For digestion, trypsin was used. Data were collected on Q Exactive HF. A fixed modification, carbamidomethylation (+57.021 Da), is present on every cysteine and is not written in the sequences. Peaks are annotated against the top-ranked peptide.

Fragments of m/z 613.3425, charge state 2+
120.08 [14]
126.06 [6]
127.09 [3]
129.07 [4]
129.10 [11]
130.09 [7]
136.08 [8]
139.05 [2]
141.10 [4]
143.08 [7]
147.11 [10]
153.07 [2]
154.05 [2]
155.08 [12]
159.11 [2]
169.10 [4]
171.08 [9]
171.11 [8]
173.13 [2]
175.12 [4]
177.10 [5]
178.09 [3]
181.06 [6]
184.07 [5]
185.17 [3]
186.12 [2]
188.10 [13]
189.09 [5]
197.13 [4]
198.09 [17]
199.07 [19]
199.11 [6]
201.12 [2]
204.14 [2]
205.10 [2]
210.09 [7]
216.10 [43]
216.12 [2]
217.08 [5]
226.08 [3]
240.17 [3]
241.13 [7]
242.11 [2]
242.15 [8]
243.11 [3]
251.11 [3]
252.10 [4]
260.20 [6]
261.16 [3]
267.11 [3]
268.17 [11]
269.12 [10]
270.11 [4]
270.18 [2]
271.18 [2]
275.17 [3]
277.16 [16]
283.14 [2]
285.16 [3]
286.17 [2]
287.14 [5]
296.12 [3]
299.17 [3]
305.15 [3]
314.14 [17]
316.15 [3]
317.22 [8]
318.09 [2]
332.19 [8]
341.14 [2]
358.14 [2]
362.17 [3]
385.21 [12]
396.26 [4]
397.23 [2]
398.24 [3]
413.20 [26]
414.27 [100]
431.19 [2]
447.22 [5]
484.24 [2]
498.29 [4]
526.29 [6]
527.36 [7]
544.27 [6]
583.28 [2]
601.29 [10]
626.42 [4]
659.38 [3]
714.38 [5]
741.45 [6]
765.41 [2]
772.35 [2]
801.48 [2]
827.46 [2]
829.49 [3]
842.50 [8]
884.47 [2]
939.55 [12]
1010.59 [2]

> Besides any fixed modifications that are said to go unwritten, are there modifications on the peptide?
No reportable modification.

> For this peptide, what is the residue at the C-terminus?
Lysine, symbol K.

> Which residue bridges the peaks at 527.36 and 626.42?
Subtraction gives 99.06, which matches the residue mass of valine (V) (99.07).

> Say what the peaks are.
147.11 y(1) +K, 260.20 y(2) +L, 317.22 y(3) +G, 414.27 y(4) +P, 527.36 y(5) +I, 626.42 y(6) +V, 741.45 y(7) +D, 842.50 y(8) +T, 939.55 y(9) +P, 1010.59 y(10) +A, 216.10 b(2) +NT, 287.14 b(3) +A, 129.10 y(1)-H2O, 130.09 y(1)-NH3, 396.26 y(4)-H2O, 198.09 b(2)-H2O, 199.07 b(2)-NH3, 269.12 b(3)-H2O, 270.11 b(3)-NH3, 188.10 a(2), 127.09 internal PG-CO, 141.10 internal AP-CO, 155.08 internal PG, 169.10 internal AP, 171.11 internal GL, 189.09 internal TD-CO, 199.11 internal PT, 217.08 internal TD, 268.17 internal IPG, 296.12 internal PTD-H2O, 314.14 internal PTD, 316.15 internal TDV, 413.20 internal PTDV, 526.29 internal PTDVI

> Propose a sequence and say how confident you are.
NTAPTDVIPGLK
Confidence: 99%

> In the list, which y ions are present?
y1, y2, y3, y4, y5, y6, y7, y8, y9 and y10.

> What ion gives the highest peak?
m/z 414.27 is assigned as y(4), that is, the last 4 residues (PGLK), charge 1+.

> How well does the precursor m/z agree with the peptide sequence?
The expected m/z is 613.3430, making the error -0.8 ppm.

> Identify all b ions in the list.
b2 and b3.